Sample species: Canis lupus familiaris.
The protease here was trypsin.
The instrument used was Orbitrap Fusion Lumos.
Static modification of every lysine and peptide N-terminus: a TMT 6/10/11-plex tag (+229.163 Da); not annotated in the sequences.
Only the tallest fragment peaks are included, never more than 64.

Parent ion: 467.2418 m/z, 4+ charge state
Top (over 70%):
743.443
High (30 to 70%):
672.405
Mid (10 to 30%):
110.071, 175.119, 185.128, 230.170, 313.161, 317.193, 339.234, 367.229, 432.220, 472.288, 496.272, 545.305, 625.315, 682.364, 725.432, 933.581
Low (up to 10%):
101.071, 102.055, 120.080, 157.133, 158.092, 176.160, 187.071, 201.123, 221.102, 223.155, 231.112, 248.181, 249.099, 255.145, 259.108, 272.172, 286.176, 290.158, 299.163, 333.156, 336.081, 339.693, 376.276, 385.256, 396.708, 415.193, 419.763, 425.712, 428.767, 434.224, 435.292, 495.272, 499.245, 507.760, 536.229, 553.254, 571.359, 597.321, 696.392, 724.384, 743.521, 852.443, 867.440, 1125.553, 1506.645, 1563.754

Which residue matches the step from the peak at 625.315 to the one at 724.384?
Gap 99.069: valine (V), residue mass 99.068.

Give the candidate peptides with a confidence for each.
HEEVQFGQHLDAAR (99%)

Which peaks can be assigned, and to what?
- 101.071: Q immonium
- 102.055: E immonium
- 110.071: H immonium
- 120.080: F immonium
- 158.092: y1-NH3
- 175.119: y1
- 187.071: internal DA
- 230.170: tag ion
- 313.161: b3++
- 317.193: y3
- 333.156: internal QFG
- 339.234: a1
- 367.229: b1
- 396.708: y7-H2O++
- 415.193: y4-NH3
- 425.712: y8-NH3++
- 432.220: y4
- 434.224: y8++
- 496.272: b2
- 499.245: y9-NH3++
- 507.760: y9++
- 545.305: y5
- 597.321: a3
- 625.315: b3
- 682.364: y6
- 696.392: a4
- 724.384: b4
- 852.443: b5
- 867.440: y8
- 1125.553: y10-NH3

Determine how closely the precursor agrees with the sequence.
That is an error of -0.1 ppm, since the calculated m/z is 467.2419.

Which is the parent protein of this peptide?
Bifunctional lysine-specific demethylase and histidyl-hydroxylase (RIOX1, A0A8I3NNE9), residues 281 to 294 (shared; other genes: 1).